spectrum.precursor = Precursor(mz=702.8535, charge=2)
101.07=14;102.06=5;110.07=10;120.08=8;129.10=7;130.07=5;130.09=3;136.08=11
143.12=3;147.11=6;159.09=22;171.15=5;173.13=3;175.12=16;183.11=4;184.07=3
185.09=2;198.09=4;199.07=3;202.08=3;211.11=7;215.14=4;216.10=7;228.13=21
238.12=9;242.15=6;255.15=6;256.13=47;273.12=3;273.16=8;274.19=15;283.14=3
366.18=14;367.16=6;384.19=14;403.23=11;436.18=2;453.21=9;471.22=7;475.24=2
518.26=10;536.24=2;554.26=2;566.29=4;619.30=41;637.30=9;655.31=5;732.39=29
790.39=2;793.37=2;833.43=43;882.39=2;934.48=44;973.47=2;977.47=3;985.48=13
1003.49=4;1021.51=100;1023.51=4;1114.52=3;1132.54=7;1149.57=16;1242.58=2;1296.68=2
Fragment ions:
175.12 → y1 +R
274.19 → y2 +V
403.23 → y3 +E
518.26 → y4 +D
619.30 → y5 +T
732.39 → y6 +I
833.43 → y7 +T
934.48 → y8 +T
1021.51 → y9 +S
1149.57 → y10 +Q
256.13 → b2 +(fo)-NL
384.19 → b3 +Q
471.22 → b4 +S
1132.54 → y10-NH3
566.29 → y10-H2O^2
238.12 → b2-H2O
366.18 → b3-H2O
367.16 → b3-NH3
453.21 → b4-H2O
554.26 → b5-H2O
655.31 → b6-H2O
228.13 → a2
198.09 → internal QS-H2O
215.14 → internal TI
216.10 → internal QS
242.15 → internal LQ
101.07 → Imm-Q
102.06 → Imm-E
Peptide call: (fo)-NLQSTTITDEVR (0.75)
Measured neutral mass: 1403.692 Da

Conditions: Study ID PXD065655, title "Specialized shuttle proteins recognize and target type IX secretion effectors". Sample source (organism): Flavobacterium johnsoniae. Sample conditions: strain: CJ1827 (streptomycin-resistant derivative of ATCC 17061); material: cell lysate; medium: Casitone Yeast Extract (CYE); extract: anti-GFP co-immunoprecipitation after DSSO cross-linking. Enzyme used for proteolysis: trypsin. These spectra were measured on Q Exactive Plus. Note that fragments of known charge are reported as if singly charged.